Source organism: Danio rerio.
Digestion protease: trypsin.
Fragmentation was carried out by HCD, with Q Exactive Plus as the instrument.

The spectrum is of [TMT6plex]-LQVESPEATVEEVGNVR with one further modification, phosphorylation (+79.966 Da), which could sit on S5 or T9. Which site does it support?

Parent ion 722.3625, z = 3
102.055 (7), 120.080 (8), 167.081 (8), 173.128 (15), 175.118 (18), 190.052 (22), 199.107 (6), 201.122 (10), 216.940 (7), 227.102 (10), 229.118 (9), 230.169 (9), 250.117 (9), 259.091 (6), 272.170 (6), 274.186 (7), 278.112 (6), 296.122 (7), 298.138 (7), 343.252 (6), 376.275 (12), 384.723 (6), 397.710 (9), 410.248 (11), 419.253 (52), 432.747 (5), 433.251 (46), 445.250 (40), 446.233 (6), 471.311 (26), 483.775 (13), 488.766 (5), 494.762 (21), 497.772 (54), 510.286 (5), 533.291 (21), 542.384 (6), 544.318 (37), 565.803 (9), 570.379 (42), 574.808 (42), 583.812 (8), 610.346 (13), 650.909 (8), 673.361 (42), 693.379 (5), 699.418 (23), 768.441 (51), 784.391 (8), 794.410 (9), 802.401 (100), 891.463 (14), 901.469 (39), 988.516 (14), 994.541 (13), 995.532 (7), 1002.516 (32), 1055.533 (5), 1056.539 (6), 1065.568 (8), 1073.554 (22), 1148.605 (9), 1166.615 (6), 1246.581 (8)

The ion evidence from y9+ at 1002.516 and y10+ at 1073.554 matches a modified S5 and not a modification on T9. S5 bears the modification, and the peptide is [TMT6plex]-LQVES[Phospho]PEATVEEVGNVR.

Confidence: 0.99
What each peak is: 175.118 -> y1+ +R | 274.186 -> y2+ +V | 445.250 -> y4+ +GN | 544.318 -> y5+ +V | 673.361 -> y6+ +E | 802.401 -> y7+ +E | 901.469 -> y8+ +V | 1002.516 -> y9+ +T | 1073.554 -> y10+ +A | 343.252 -> b1+ +[TMT6plex]-L | 471.311 -> b2+ +Q | 570.379 -> b3+ +V | 699.418 -> b4+ +E | 784.391 -> y7-H2O+ | 1055.533 -> y10-H2O+ | 768.441 -> b5-H3PO4+ | 994.541 -> b7-H3PO4+ | 1065.568 -> b8-H3PO4+ | 1166.615 -> b9-H3PO4+ | 1246.581 -> b9-H2O+ | 542.384 -> a3+ | 173.128 -> int(TV-CO) | 199.107 -> int(PE-CO) | 201.122 -> int(TV) | 227.102 -> int(PE) | 229.118 -> int(VE) | 259.091 -> int(EE) | 298.138 -> int(PEA) | 102.055 -> imm E | 230.169 -> cleaved tag | 1056.539 -> y10-H2O+ 13C